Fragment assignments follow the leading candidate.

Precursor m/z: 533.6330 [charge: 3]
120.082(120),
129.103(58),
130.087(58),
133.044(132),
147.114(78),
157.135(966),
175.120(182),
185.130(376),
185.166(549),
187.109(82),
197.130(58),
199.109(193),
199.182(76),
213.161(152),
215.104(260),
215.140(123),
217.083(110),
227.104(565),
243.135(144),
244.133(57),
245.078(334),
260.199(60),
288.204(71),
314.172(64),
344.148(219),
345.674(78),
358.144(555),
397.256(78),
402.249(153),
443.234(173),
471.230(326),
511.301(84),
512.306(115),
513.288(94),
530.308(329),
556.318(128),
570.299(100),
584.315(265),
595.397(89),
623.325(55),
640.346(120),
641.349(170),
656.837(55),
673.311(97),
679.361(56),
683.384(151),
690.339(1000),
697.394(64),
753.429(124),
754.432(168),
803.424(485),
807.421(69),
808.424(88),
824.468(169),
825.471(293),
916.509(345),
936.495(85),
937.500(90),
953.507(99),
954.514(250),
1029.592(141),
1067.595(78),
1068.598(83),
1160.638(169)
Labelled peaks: [(175.120, "y1"), (288.204, "y2"), (402.249, "y3"), (530.308, "y4"), (690.339, "y5"), (345.674, "y5++"), (803.424, "y6"), (916.509, "y7"), (1029.592, "y8"), (1160.638, "y9"), (213.161, "b2"), (570.299, "b5"), (683.384, "b6"), (673.311, "y5-NH3"), (185.166, "a2"), (358.144, "int. PEM"), (471.230, "int. LPEM"), (584.315, "int. PEMIL"), (133.044, "immonium C(cam)")]
Match: VLPEMILIC(+57.02)QNLR
Chance of being right: 0.99
Modified residues: carbamidomethylation on C9
Explained intensity: 43%
Bond coverage: 10 of 12
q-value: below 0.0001
Precursor neutral mass: 1597.877 Da

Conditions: The origin of the sample is Arabidopsis thaliana. Soluble protein extracts from 6-day-old seedlings grown on plates with or without the plastid translation inhibitor lincomycin were analysed by DDA proteomics to find chloroplast transit peptide fragments. Wild type and gun1 mutants were compared; the runs here are wild type (Col-0) only. Experimental condition: strain: Col-0; genotype: wild type; material: seedlings (cotyledons); treatment: lincomycin; time: 6 days after sowing; extract: soluble protein fraction. Digested with trypsin. The measurements were made on Q Exactive.